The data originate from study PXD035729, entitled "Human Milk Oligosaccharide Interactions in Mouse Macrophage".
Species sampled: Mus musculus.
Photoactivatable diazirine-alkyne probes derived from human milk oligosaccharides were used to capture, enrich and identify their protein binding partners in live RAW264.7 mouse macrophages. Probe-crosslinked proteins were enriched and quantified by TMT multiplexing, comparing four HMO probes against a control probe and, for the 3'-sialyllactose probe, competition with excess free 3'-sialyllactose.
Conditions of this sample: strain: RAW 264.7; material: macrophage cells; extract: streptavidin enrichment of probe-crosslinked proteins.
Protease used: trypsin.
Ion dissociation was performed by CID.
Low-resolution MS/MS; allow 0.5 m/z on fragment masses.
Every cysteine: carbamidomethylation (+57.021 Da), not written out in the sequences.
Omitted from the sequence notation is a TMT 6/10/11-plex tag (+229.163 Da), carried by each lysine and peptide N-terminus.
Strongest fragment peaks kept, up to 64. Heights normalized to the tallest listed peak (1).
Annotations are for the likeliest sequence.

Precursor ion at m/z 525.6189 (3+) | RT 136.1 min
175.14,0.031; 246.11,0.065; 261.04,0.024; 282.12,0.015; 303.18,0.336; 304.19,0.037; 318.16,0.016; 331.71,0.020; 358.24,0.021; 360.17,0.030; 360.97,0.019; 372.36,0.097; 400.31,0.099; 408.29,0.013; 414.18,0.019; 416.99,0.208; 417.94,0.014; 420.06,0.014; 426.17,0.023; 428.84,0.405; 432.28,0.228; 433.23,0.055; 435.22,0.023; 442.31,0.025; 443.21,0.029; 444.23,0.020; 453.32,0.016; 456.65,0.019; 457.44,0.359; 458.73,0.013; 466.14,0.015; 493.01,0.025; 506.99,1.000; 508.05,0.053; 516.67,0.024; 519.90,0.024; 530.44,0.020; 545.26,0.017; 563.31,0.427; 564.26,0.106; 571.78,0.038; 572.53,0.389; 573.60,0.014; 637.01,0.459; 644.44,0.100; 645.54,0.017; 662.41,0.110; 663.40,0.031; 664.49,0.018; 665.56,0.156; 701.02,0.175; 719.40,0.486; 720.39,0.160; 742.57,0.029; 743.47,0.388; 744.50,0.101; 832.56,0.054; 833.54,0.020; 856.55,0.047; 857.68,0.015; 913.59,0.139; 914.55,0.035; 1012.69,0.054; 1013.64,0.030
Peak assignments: y1 at 175.14, y2 at 246.11, y3 at 303.18, y7^2+ at 360.17, b5^2+ at 372.36, y8^2+ at 416.99, b6^2+ at 428.84, y4 at 432.28, y4 isotope at 433.23, b7^2+ at 457.44, y10-H2O^2+ at 493.01, b8^2+ at 506.99, y5 at 563.31, y5 isotope at 564.26, b9^2+ at 572.53, b10^2+ at 637.01, b4 at 644.44, b4 isotope at 645.54, y6 at 662.41, y6 isotope at 663.40, b11^2+ at 665.56, b12^2+ at 701.02, y7 at 719.40, y7 isotope at 720.39, b5 at 743.47, b5 isotope at 744.50, y8 at 832.56, y8 isotope at 833.54, b6 at 856.55, b6 isotope at 857.68, b7 at 913.59, b8 at 1012.69, b8 isotope at 1013.64
Putative peptide: DLDAVLGVMEGAR
Match probability: 99%
Modifications: only the fixed ones | Molecular formula: C64[13C]4H116N17[15N]O22S | Calculated mass: 1573.8337 Da | Error: +0.8 ppm | Matched intensity: 89% | Bonds covered: 9 of 12 | Species: Mus musculus | Measured neutral mass: 1573.835 Da